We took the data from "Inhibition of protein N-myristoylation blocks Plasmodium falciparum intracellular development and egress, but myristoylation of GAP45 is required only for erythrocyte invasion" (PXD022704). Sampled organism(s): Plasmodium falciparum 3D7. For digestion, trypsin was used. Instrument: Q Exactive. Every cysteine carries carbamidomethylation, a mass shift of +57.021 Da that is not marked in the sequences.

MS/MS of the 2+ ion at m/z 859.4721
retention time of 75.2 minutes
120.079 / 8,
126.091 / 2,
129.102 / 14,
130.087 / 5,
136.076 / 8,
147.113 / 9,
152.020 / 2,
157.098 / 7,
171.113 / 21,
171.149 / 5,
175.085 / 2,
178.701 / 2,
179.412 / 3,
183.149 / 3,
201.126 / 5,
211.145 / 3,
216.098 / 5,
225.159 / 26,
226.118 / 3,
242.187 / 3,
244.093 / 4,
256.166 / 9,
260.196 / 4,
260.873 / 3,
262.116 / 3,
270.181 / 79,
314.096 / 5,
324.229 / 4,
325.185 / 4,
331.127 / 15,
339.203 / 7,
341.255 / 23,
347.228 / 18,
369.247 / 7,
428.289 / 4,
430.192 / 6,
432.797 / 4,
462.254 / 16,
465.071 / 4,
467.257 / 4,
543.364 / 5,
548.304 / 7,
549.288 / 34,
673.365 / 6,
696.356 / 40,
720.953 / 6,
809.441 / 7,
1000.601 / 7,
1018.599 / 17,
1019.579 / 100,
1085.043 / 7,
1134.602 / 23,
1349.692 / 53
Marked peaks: 147.113 is y1, 260.196 is y2, 347.228 is y3, 462.254 is y4, 549.288 is y5, 696.356 is y6, 809.441 is y7, 1019.579 is y9, 1134.602 is y10, 1349.692 is y12, 171.113 is b2, 270.181 is b3, 369.247 is b4, 129.102 is y1-18, 130.087 is y1-17, 242.187 is a3, 341.255 is a4, 157.098 is internal GV, 183.149 is internal PL-28, 211.145 is internal PL, 216.098 is internal SQ, 244.093 is internal QD, 256.166 is internal GVV, 324.229 is internal PLL, 331.127 is internal SQD, 430.192 is internal VSQD, 120.079 is imm(F)
Best candidate: IGVVSQDPLLFSN[Deamidated]SIK
Assignment confidence: 99%
PTMs: deamidation on N13
Molecular formula: C78H128N18O25
Theoretical neutral mass: 1716.9298 Da
Precursor mass error: -0.1 ppm
Explained intensity: 78%
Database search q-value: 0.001
Protein's organism: Plasmodium falciparum
Measured neutral mass: 1716.930 Da
Stretches of unproven order: I1-G2, S5-Q6, P8-L9